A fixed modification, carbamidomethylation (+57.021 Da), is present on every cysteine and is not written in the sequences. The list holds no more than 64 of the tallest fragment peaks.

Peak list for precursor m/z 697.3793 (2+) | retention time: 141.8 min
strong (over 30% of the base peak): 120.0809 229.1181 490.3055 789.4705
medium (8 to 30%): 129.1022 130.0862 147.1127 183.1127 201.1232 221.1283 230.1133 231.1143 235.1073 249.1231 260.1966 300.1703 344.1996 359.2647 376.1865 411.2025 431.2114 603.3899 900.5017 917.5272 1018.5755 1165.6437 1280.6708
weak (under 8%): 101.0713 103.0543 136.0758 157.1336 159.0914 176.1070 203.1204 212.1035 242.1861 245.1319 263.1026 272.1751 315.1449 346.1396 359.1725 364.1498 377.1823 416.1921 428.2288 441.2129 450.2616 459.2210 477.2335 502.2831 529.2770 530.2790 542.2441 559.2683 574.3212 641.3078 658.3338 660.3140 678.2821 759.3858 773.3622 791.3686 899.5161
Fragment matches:
mz,ion
101.0713,imm Q
120.0809,imm F
129.1022,y1-H2O
130.0862,y1-NH3
147.1127,y1
159.0914,imm W
201.1232,a2
203.1204,MV-CO internal
212.1035,TQ-H2O internal
221.1283,FT-CO internal
229.1181,b2
230.1133,TQ internal
231.1143,MV internal
235.1073,DF-CO internal
242.1861,y2-H2O
245.1319,LM internal
249.1231,FT internal
260.1966,y2
263.1026,DF internal
272.1751,WL-CO internal
300.1703,WL internal
315.1449,QW internal
344.1996,LMV internal
346.1396,DFT-H2O internal
359.1725,FTQ-H2O internal
359.2647,y3
364.1498,DFT internal
376.1865,b3
377.1823,FTQ internal
416.1921,TQW internal
428.2288,QWL internal
431.2114,WLM internal
459.2210,b4-H2O
477.2335,b4
490.3055,y4
529.2770,TQWL internal
530.2790,WLMV internal
559.2683,QWLM internal
574.3212,y9-H2O++
603.3899,y5
773.3622,b6-H2O
789.4705,y6
791.3686,b6
900.5017,y7-NH3
917.5272,y7
1018.5755,y8
1165.6437,y9
1280.6708,y10
Top candidate: LDFTQWLMVLK
Chance of being right: 0.99
Alternatives: none close
Modified residues: none; Formula: C67H104N14O16S; Theoretical neutral mass: 1392.7475 Da; Backbone bonds with an ion: 10 of 10; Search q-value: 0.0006; Measured neutral mass: 1392.744 Da; Peptide ends: one end was not made by the enzyme

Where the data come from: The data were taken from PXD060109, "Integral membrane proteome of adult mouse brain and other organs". The analysed material came from Mus musculus. Recorded for this sample: genotype: wild type; material: skeletal muscle; extract: integral membrane fraction (carbonate-extracted); time: adult. Peptides were generated by digestion with trypsin.